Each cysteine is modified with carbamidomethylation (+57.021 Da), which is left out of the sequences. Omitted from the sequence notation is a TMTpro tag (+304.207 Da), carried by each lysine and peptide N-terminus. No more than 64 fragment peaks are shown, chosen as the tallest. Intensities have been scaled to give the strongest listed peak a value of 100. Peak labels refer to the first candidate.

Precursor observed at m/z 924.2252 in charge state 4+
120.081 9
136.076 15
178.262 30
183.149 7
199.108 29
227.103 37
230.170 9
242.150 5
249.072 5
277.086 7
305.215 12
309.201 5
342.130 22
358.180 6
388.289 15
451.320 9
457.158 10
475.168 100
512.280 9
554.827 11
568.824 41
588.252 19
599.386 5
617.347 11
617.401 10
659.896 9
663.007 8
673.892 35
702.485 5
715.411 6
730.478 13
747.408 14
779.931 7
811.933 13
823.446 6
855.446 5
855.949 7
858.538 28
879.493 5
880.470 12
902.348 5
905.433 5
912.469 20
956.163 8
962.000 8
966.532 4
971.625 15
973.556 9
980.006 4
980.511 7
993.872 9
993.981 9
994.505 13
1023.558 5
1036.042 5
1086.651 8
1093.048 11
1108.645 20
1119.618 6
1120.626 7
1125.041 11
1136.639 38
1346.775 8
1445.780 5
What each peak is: 120.081 is imm(F); 136.076 is imm(Y); 199.108 is int(PE-CO); 227.103 is int(PE); 242.150 is int(IQ); 249.072 is y2; 277.086 is int(M(+15.99)E); 305.215 is cleaved tag; 342.130 is int(PED); 358.180 is int(PIM(+15.99)); 457.158 is y4-H2O; 475.168 is y4; 512.280 is b6++; 568.824 is b7++; 588.252 is y5; 617.347 is b8++; 673.892 is b9++; 730.478 is int(PSKI); 747.408 is b10++; 811.933 is b11++; 855.446 is b12++; 855.949 is b12++ iso1; 858.538 is int(PSKIQ); 912.469 is b13++; 966.532 is b5; 971.625 is int(PSKIQL); 1023.558 is b6; 1108.645 is a7; 1119.618 is b7-NH3; 1120.626 is b7-NH3 iso1; 1125.041 is b16++; 1136.639 is b7; 1346.775 is b9; 1445.780 is y10
Suggested sequence: YREVNGLPIM(+15.99)ESNYFDPSKIQLPEDD
Est. probability: 0.99
Close rivals: none
Chemical formula: C152[13C]14H255N35[15N]4O53S
Matched intensity: 69%
Precursor neutral mass: 3692.872 Da
Stretches of unproven order: Y1-N5, Y14-D16, P17-Q21, P23-E24

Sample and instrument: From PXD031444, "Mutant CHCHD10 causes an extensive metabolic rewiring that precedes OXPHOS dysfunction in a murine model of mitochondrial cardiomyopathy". Sample from Mus musculus. Conditions of this sample: material: heart. Enzyme: trypsin. Instrument = Orbitrap Fusion Lumos; fragmentation = HCD.